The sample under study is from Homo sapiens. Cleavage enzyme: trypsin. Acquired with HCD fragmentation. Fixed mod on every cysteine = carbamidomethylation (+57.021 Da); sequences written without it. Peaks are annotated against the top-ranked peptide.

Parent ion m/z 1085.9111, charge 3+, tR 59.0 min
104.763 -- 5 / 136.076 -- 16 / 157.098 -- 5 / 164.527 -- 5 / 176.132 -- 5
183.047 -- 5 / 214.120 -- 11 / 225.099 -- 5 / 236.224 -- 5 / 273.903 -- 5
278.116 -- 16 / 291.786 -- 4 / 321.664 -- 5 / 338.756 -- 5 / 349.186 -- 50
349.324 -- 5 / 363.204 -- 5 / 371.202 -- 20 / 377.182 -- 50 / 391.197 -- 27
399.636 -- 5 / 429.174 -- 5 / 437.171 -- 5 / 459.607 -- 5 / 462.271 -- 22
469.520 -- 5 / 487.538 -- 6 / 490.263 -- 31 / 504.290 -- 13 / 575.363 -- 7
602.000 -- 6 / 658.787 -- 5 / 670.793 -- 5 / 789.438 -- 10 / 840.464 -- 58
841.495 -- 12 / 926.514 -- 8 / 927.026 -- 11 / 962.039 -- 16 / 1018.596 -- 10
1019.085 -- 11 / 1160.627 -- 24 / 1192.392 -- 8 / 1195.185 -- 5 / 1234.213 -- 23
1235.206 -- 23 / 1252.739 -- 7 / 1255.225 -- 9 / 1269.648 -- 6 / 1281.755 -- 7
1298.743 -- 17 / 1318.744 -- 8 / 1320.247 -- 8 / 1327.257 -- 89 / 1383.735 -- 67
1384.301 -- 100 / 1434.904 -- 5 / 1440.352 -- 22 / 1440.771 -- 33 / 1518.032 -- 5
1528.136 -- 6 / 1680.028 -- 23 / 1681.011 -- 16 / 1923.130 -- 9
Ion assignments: y3 = 371.202; y15^2+ = 840.464; y22^2+ = 1160.627; y26^2+ = 1383.735; b2 = 157.098; b3 = 214.120; b4 = 377.182; b5 = 490.263; a4 = 349.186; a5 = 462.271; int. GGY = 278.116; int. GGYI = 391.197; imm Y = 136.076
Best match: VGGYILGEFGNLIAGDPRSSPPVQFSLLHSK, low
Measured neutral mass: 3254.711 Da